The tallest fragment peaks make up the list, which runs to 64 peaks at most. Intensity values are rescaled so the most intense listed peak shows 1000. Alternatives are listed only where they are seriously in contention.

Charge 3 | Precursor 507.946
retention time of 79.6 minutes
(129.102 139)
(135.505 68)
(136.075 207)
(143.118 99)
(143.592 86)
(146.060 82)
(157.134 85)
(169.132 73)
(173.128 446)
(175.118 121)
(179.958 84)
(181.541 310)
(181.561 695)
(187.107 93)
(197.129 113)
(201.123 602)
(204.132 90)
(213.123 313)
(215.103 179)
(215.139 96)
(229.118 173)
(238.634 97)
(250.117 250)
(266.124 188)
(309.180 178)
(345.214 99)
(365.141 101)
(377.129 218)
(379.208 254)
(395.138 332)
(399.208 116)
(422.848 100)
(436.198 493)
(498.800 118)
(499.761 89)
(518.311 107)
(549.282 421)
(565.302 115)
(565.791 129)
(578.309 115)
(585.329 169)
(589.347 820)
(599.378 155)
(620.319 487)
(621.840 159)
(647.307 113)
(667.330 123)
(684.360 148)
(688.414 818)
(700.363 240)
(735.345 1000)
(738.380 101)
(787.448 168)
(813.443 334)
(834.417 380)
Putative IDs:
#1 HQLPLVVDAIC[Carbamidomethyl]TR, probability 0.99
Modified residues: carbamidomethylation on C11
Share of listed intensity explained: 42%
Bond coverage: 10 of 12
From protein: Rabankyrin-5 (Ankfy1, Q810B6)
Location: 665-677
Observed mass: 1520.816 Da
Stretches of unproven order: H1-Q2, C11-T12
Explained peaks:
175.118 → y1
187.107 → internal VD-CO
215.103 → internal VD
238.634 → b4^2+
266.124 → b2
379.208 → b3
436.198 → y3
549.282 → y4
589.347 → b5
620.319 → y5
688.414 → b6
735.345 → y6
834.417 → y7

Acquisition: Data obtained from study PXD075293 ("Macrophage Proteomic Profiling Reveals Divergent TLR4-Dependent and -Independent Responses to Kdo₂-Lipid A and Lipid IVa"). Taxonomy: Mus musculus. The peptides result from digestion with trypsin. Spectra were recorded on LTQ Orbitrap Elite using HCD fragmentation.